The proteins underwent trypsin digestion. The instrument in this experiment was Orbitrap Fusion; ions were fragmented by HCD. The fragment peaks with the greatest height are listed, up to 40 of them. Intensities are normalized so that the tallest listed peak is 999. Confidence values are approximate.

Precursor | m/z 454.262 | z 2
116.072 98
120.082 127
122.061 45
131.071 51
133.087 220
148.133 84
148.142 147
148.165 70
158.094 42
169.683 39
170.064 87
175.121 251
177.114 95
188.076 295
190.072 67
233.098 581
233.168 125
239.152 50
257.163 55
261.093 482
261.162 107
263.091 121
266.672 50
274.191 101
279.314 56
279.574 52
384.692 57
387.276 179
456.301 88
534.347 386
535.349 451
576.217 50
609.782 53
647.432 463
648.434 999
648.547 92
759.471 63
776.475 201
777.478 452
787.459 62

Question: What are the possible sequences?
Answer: MELFLVR
Reliability: 0.99
Other possibilities: none close

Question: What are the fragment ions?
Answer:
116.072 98 unassigned
120.082 127 imm(F)
122.061 45 unassigned
131.071 51 unassigned
133.087 220 unassigned
148.133 84 unassigned
148.142 147 unassigned
148.165 70 unassigned
158.094 42 y1-NH3
169.683 39 unassigned
170.064 87 unassigned
175.121 251 y1
177.114 95 unassigned
188.076 295 unassigned
190.072 67 unassigned
233.098 581 a2
233.168 125 LF-CO internal
239.152 50 unassigned
257.163 55 y2-NH3
261.093 482 b2
261.162 107 LF internal
263.091 121 unassigned
266.672 50 unassigned
274.191 101 y2
279.314 56 unassigned
279.574 52 unassigned
384.692 57 unassigned
387.276 179 y3
456.301 88 unassigned
534.347 386 y4
535.349 451 unassigned
576.217 50 unassigned
609.782 53 unassigned
647.432 463 y5
648.434 999 unassigned
648.547 92 unassigned
759.471 63 unassigned
776.475 201 y6
777.478 452 unassigned
787.459 62 unassigned